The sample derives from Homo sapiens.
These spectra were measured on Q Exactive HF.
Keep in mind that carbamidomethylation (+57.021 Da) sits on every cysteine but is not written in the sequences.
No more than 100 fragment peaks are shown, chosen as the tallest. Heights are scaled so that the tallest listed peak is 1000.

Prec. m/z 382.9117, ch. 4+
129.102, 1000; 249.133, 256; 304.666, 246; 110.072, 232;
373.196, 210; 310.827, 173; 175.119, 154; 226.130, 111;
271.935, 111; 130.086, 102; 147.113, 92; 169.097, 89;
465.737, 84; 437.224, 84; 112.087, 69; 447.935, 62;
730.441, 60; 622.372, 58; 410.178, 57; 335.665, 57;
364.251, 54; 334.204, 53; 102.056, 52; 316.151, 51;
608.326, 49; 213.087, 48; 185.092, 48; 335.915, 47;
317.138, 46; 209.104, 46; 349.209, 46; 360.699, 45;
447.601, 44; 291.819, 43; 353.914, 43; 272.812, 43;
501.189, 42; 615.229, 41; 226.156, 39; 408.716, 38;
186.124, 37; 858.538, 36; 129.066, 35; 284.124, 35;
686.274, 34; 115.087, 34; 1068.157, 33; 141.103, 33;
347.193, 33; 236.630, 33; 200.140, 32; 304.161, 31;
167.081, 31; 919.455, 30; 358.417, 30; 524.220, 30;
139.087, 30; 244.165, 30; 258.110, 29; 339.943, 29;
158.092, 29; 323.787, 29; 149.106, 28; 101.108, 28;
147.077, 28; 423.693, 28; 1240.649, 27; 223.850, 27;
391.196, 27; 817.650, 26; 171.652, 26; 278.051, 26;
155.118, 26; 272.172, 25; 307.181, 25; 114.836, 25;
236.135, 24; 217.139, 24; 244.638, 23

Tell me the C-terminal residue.
Residue: arginine (R).

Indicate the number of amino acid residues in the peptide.
A total of 13 residues.

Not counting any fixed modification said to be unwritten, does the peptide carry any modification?
Yes. The peptide carries the following: phosphorylation on S3.

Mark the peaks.
175.119 is y(1) +R; 130.086 is y(3)+++ +GR; 608.326 is y(5) +GY; 304.666 is y(5)++; 373.196 is y(6)++ +H; 249.133 is y(6)+++; 408.716 is y(7)++ +A; 272.812 is y(7)+++; 437.224 is y(8)++ +G; 291.819 is y(8)+++; 465.737 is y(9)++ +G; 310.827 is y(9)+++; 317.138 is b(2) +RC; 158.092 is y(1)-NH3; 501.189 is b(4)-H3PO4; 615.229 is b(6)-H3PO4; 686.274 is b(7)-H3PO4; 358.417 is parent-H3PO4++++; 110.072 is imm(H); 112.087 is imm(R-NH3)

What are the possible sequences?
#1 RCS(+79.97)DGGAHGYGRR [high, 99%]

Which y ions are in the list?
y1, y3, y5, y6, y7, y8 and y9.